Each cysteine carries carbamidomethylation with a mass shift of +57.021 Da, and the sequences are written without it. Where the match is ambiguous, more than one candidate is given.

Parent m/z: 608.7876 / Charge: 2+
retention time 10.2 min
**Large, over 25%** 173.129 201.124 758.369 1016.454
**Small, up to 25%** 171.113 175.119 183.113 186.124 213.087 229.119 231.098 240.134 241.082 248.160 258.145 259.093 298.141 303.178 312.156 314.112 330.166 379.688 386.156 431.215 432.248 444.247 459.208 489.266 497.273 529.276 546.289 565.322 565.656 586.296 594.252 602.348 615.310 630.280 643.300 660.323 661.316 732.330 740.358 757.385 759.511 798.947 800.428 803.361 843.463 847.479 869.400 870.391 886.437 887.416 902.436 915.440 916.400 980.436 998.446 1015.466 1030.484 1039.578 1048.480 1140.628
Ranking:
1) TVEEPN(deam)GGPSTK, probability 0.99
Chemical formula: C50H81N13O22
Theoretical neutral mass: 1215.5619 Da
Precursor mass error: -1.0 ppm
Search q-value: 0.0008
Order taken from the database: T1-V2, P9-S10, T11-K12
Peak identities: 173.129 = a2, 183.113 = b2-H2O, 201.124 = b2, 213.087 = internal PN(deam), 229.119 = internal VE, 231.098 = internal EE-CO, 241.082 = internal EE-H2O, 248.160 = y2, 259.093 = internal EE, 312.156 = b3-H2O, 330.166 = b3, 379.688 = y8++, 431.215 = a4, 432.248 = y4, 459.208 = b4, 489.266 = y5, 546.289 = y6, 643.300 = y7-H2O, 661.316 = y7, 740.358 = y8-H2O, 758.369 = y8, 869.400 = y9-H2O, 870.391 = y9-NH3, 887.416 = y9, 998.446 = y10-H2O, 1016.454 = y10

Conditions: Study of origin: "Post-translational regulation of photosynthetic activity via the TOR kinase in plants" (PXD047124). The sample was taken from Nicotiana benthamiana. Experimental condition: material: leaf; treatment: AZD-8055 (TOR inhibitor); dose: 10 µM. The proteins were cleaved with trypsin. Recorded with HCD fragmentation (instrument: Q Exactive).